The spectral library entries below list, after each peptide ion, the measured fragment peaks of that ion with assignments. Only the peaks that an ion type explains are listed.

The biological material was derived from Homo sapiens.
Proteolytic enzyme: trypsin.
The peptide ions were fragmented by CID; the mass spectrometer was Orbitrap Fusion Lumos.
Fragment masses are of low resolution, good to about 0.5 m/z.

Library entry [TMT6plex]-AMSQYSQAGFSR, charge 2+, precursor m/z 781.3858
(432.30;43) <b2>
(647.43;73) <b4>
(752.44;51) <y7>
(772.56;98) <p-H2O(2+)>
(810.44;49) <b5>
(915.45;52) <y8>
(1096.59;55) <b8>
(1130.60;100) <y10>
(1153.51;43) <b9>
(1261.60;93) <y11>
(1300.63;30) <b10>
(1387.62;26) <b11>
Match confidence: secure

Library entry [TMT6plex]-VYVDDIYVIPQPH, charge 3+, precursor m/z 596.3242
(253.17;11) <y2>
(427.38;15) <y7(2+)>
(467.83;24) <b6(2+)>
(478.29;100) <y4>
(479.25;7) <y4 M+1>
(541.41;17) <y9(2+)>
(549.26;72) <b7(2+)>
(591.35;8) <y5>
(655.45;91) <b9(2+)>
(690.48;32) <y6>
(816.33;21) <b12(2+)>
(821.48;15) <b5>
(853.42;15) <y7>
(934.61;54) <b6>
(1097.62;19) <b7>
(1196.64;11) <y10 or b8>
Match confidence: secure

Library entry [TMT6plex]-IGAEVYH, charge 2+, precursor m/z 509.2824
(156.07;17) <y1>
(301.19;6) <y2-H2O>
(319.18;17) <y2>
(343.28;2) <b1>
(418.20;6) <y3>
(471.38;2) <b3>
(500.31;14) <p-H2O(2+)>
(600.38;17) <b4>
(671.47;3) <a5>
(675.34;2) <y6>
(699.47;48) <b5>
(834.50;5) <a6>
(862.55;100) <b6>
Match confidence: probable
Other candidates: [TMT6plex]-LGAEVYH - outside chance

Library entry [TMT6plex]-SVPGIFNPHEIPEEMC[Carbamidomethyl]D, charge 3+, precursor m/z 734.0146
(294.08;6) <y2>
(425.18;4) <y3>
(683.40;3) <b5>
(711.31;100) <b11(2+)>
(780.27;26) <y6>
(781.27;14) <y6 M+1>
(824.33;11) <b13(2+)>
(830.52;2) <b6>
(888.95;40) <b14(2+)>
(953.94;5) <b15(2+)>
(1022.48;3) <y8>
Match confidence: secure

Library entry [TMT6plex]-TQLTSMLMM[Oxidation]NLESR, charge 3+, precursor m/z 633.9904
(262.16;32) <y2>
(391.21;43) <y3>
(392.20;14) <y3 M+1>
(446.45;26) <b6(2+)>
(448.97;25) <y7(2+)>
(503.11;100) <b7(2+)>
(504.29;17) <y4>
(505.46;26) <y8(2+)>
(568.25;17) <b8(2+)>
(618.40;42) <y5>
(619.40;22) <y5 M+1>
(673.39;14) <b4>
(742.52;16) <b5-H2O>
(755.34;22) <b11(2+)>
(760.46;29) <b5>
(765.43;41) <y6>
(879.39;13) <y7-NH3>
(891.55;44) <b6>
(896.41;42) <y7>
(1004.59;23) <b7>
Match confidence: probable